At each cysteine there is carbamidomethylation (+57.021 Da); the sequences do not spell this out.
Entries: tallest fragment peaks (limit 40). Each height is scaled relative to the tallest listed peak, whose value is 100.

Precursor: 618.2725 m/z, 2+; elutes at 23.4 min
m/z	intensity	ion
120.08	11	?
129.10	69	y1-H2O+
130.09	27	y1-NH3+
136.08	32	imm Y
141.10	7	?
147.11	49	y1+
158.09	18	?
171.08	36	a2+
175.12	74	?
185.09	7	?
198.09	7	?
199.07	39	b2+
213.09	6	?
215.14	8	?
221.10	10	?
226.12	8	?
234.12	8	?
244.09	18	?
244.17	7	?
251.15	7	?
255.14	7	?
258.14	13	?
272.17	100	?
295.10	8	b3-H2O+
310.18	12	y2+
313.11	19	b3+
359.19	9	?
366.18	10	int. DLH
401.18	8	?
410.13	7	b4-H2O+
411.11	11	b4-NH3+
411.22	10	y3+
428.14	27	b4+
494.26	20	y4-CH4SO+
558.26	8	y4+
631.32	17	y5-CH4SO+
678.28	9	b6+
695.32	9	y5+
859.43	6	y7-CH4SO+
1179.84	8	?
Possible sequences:
  (+26)-DGNDLHM(ox)TYK 80%
Measured neutral mass: 1234.530 Da

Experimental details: Source species: Homo sapiens. enzyme=trypsin. Measured on Q Exactive HF (HCD).